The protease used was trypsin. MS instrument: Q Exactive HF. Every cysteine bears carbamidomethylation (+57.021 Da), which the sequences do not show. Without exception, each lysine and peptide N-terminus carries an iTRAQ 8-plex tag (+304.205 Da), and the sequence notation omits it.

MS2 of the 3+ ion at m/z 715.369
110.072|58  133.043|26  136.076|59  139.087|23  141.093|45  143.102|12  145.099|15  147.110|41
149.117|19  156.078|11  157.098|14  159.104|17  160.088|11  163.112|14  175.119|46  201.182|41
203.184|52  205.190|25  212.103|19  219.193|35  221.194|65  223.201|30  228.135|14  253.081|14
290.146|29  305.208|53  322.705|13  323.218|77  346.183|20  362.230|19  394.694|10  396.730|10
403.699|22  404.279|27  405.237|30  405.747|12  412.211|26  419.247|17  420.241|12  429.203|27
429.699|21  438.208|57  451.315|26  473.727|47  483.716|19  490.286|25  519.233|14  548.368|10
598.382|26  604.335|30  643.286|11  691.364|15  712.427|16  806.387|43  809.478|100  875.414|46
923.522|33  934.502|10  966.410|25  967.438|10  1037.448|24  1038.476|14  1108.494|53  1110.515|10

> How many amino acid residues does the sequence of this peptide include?
Its length is 15 residues.

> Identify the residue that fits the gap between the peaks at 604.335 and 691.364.
The match is serine (S): gap 87.029, residue mass 87.032.

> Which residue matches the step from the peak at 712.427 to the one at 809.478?
The spacing of 97.051 matches proline (P), whose residue mass is 97.053.

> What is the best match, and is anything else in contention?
{"GGANSDCAALNPNKF": 0.99}

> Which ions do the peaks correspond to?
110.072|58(none)  133.043|26(Imm-C(cam))  136.076|59(none)  139.087|23(none)  141.093|45(none)  143.102|12(none)  145.099|15(none)  147.110|41(none)
149.117|19(none)  156.078|11(none)  157.098|14(none)  159.104|17(none)  160.088|11(none)  163.112|14(none)  175.119|46(none)  201.182|41(none)
203.184|52(none)  205.190|25(none)  212.103|19(none)  219.193|35(none)  221.194|65(none)  223.201|30(none)  228.135|14(none)  253.081|14(none)
290.146|29(none)  305.208|53(none)  322.705|13(none)  323.218|77(none)  346.183|20(none)  362.230|19(b1)  394.694|10(none)  396.730|10(y4-NH3²⁺)
403.699|22(none)  404.279|27(none)  405.237|30(y4²⁺)  405.747|12(none)  412.211|26(none)  419.247|17(b2)  420.241|12(none)  429.203|27(none)
429.699|21(none)  438.208|57(none)  451.315|26(none)  473.727|47(none)  483.716|19(none)  490.286|25(b3)  519.233|14(none)  548.368|10(none)
598.382|26(y2)  604.335|30(b4)  643.286|11(none)  691.364|15(b5)  712.427|16(y3)  806.387|43(b6)  809.478|100(y4)  875.414|46(none)
923.522|33(y5)  934.502|10(none)  966.410|25(b7)  967.438|10(none)  1037.448|24(b8)  1038.476|14(none)  1108.494|53(b9)  1110.515|10(none)

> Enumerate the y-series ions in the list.
y2, y3, y4 and y5.

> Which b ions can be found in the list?
b1, b2, b3, b4, b5, b6, b7, b8 and b9.

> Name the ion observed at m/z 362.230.
Peak m/z 362.230 -> b1: the first residue (G), charge 1+.